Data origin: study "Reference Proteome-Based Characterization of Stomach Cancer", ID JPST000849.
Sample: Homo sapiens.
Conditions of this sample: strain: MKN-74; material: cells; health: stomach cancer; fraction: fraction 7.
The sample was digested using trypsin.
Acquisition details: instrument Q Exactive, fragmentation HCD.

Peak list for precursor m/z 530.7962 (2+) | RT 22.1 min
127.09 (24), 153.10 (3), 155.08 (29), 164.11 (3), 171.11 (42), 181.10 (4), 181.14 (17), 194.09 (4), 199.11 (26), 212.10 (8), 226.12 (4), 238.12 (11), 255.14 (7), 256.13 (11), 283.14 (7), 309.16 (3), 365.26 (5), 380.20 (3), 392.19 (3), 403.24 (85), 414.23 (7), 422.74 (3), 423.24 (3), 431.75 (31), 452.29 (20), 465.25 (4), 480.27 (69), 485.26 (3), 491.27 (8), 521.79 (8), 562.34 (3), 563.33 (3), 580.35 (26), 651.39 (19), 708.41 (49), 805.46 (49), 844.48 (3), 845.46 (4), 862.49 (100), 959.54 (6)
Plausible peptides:
1. TPGPGAQSALR[+6.0201], secure, 99%
Modified residues: a heavy SILAC label on R11 | Chemical formula: C38[13C]6H75N15O15 | Theoretical neutral mass: 1059.5768 Da | Precursor mass error: +1.0 ppm | Backbone bonds with an ion: 9 of 10 | Protein match: Small ribosomal subunit protein uS11 (RPS14, P62263) | Location: 107-117 | Organism: Homo sapiens | Neutral mass: 1059.578 Da | Order taken from the database: A9-L10
Assigned peaks: {"internal PG-28": 127.09, "internal PG": 155.08, "y1-17": 164.11, "a2": 171.11, "b2-18": 181.10, "y1": 181.14, "b2": 199.11, "internal GPG": 212.10, "internal PGA": 226.12, "b3-18": 238.12, "b3": 256.13, "internal GPGA": 283.14, "internal PGPG": 309.16, "y3": 365.26, "internal PGPGA": 380.20, "b5-18": 392.19, "y8^2": 403.24, "y9-18^2": 422.74, "y9-17^2": 423.24, "y9^2": 431.75, "y4": 452.29, "y10^2": 480.27, "precursor-18^2": 521.79, "y5-18": 562.34, "y5-17": 563.33, "y5": 580.35, "y6": 651.39, "y7": 708.41, "y8": 805.46, "y9-18": 844.48, "y9-17": 845.46, "y9": 862.49, "y10": 959.54}